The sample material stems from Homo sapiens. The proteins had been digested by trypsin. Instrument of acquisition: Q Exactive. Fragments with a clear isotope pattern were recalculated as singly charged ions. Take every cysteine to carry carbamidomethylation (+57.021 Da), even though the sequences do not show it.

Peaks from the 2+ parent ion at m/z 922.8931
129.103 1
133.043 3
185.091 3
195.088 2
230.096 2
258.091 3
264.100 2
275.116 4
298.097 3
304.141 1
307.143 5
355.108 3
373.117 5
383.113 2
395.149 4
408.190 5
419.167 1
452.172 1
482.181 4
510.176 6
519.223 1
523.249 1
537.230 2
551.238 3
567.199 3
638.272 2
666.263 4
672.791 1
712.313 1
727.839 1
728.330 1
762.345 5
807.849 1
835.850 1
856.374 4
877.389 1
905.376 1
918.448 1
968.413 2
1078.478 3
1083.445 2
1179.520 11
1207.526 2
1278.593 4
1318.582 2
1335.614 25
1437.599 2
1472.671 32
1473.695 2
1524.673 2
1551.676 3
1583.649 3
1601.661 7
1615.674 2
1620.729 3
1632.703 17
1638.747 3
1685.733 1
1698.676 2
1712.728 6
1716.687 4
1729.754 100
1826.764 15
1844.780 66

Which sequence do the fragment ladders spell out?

The precursor at m/z 922.8931, charge 2+, has a neutral mass of 1843.772 Da.

y series, C-terminal residue first, counted from water plus a proton (19.018):
y2 307.143: +288.125 = a gap that could be C(+57.02) + K
y3 408.190: +101.047 = T
y4 537.230: +129.040 = E
y6 762.345: +225.115 = a gap that could be P + Q
y7 918.448: +156.103 = R
y8 1078.478: +160.030 = C(+57.02)
y9 1179.520: +101.042 = T
y10 1278.593: +99.073 = V
y11 1335.614: +57.021 = G
y12 1472.671: +137.057 = H
y13 1632.703: +160.032 = C(+57.02)
y14 1729.754: +97.051 = P
Difference between MH+ and the last y ion: 115.02 = D

b series, N-terminal end first, starting from the mass of a proton (1.007):
b ion 373.117: +372.110 = a stretch that the mass alone does not identify
b ion 510.176: +137.059 = H
b ion 567.199: +57.023 = G
b ion 666.263: +99.064 = V
b ion 1083.445: +417.182 = a stretch that the mass alone does not identify
b ion 1437.599: +354.154 = a stretch that the mass alone does not identify
b ion 1698.676: +261.077 = a gap that could be C(+57.02) + T, or M(+15.99) + N
Last b -> MH+ - H2O (whole peptide): 128.09 = K

From b 1698.676, y 307.143 and the neutral mass: 160.03 = C(+57.02)

Together the steps give DPCHGVTCR{225.115}ETCK, with each open stretch written as its mass.

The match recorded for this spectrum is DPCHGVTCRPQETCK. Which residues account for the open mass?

PQ weighs 225.111, for the gap of 225.115.
The whole peptide comes to 1843.776 Da, against 1843.772 measured.

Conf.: near certain, 99%
Peaks accounted for: {"307.143": "y2", "408.190": "y3", "537.230": "y4", "762.345": "y6", "918.448": "y7", "1078.478": "y8", "1179.520": "y9", "1278.593": "y10", "1335.614": "y11", "1472.671": "y12", "1632.703": "y13", "1729.754": "y14", "373.117": "b3", "510.176": "b4", "567.199": "b5", "666.263": "b6", "1083.445": "b9", "1437.599": "b12", "1698.676": "b14", "129.103": "y1-H2O", "519.223": "y4-H2O", "1318.582": "y11-NH3", "727.839": "y12-H2O 2+", "728.330": "y12-NH3 2+", "1615.674": "y13-NH3", "807.849": "y13-H2O 2+", "1712.728": "y14-NH3", "856.374": "y14-H2O 2+", "355.108": "b3-H2O", "185.091": "a2", "482.181": "a4", "638.272": "a6", "1844.780": "precursor", "195.088": "internal HG", "230.096": "internal PC-CO", "258.091": "internal PC", "298.097": "internal CH", "395.149": "internal PCH", "452.172": "internal PCHG", "551.238": "internal PCHGV", "133.043": "Imm-C(cam)"}